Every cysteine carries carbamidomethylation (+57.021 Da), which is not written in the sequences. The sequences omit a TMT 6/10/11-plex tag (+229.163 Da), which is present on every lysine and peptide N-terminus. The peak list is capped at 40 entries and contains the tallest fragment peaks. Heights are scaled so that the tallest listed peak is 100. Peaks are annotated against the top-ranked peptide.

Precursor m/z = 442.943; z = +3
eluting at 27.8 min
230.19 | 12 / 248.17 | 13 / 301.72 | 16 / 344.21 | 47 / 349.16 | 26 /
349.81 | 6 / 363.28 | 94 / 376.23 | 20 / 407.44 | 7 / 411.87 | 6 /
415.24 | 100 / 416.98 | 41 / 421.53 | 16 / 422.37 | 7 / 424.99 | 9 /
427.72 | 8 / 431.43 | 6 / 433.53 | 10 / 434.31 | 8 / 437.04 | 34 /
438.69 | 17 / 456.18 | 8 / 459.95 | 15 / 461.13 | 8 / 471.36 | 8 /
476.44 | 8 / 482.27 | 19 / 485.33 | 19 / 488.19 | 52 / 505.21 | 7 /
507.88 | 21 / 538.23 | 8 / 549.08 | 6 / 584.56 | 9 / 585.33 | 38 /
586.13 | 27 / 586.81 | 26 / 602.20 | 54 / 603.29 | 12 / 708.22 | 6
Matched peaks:
301.72 → y3 2+
363.28 → b4 2+
376.23 → y1
411.87 → b5 2+
437.04 → parent-H2O 3+
476.44 → b6 2+
482.27 → b2-NH3
505.21 → y2
602.20 → y3
603.29 → y3 13C
Best candidate: RIPEPEK 0.90
Elemental formula: C54[13C]8H105N13[15N]2O16
Theoretical neutral mass: 1325.8073 Da
Share of listed intensity explained: 32%
Bond coverage: 3 of 6
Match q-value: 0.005
From protein: Formin-like protein 1 (Fmnl1, Q9JL26)
Residues: 457-463
Organism: Mus musculus

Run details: Sample origin: Mus musculus. Digestion protease: trypsin. The fragmentation method was CID. Fragment m/z values are accurate only to about 0.5.